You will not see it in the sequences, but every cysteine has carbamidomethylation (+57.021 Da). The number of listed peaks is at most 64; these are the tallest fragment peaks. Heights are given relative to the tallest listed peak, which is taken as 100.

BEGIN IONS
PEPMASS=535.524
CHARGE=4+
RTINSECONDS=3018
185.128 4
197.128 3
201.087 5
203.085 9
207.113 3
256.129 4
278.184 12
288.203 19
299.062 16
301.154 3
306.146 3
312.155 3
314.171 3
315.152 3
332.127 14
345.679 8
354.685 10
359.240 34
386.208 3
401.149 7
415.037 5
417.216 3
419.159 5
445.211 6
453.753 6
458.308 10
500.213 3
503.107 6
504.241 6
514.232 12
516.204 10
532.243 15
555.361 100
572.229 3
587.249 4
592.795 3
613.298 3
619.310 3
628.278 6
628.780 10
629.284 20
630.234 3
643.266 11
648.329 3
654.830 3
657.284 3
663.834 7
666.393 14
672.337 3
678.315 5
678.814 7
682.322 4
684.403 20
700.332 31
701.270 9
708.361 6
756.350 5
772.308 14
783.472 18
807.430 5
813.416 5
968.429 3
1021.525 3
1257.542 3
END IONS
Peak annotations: y2 +LR = 288.20; y3 +A = 359.24; y4 +V = 458.31; y5 +P = 555.36; y5^2+ = 278.18; y6 +E = 684.40; y7 +V = 783.47; y9 +D[Cation:Al]V = 1021.53; y10^2+ +Y = 592.80; y12^2+ +AA = 663.83; b2 +MA = 203.09; b3 +E = 332.13; b4 +I = 445.21; b5 +S = 532.24; b7 +PA = 700.33; b8 +L = 813.42; b12 = 1257.54; y6-H2O = 666.39; y11-H2O^2+ = 619.31; y12-H2O^2+ = 654.83; b5-H2O = 514.23; b7-H2O = 682.32; a4 = 417.22; a7 = 672.34; int. AL = 185.13; int. PV = 197.13; int. AE = 201.09; int. SPA = 256.13; int. AAY = 306.15; int. AEI = 314.17
Candidates, best first:
  MAEISPALAAYDVVEPVALR with an aluminium ion in place of three protons (+23.958 Da) (unlocalised) (confidence 90%)
Protein match: NADH-ubiquinone oxidoreductase 78 kDa subunit, mitochondrial (CTHT_0005960, G0RYA1)
Protein's organism: Chaetomium thermophilum

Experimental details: Source species: Thermochaetoides thermophila. Conditions of this sample: material: purified mitochondrial complex I. Proteins were cut into peptides with trypsin. Measured on Orbitrap Fusion Lumos (HCD).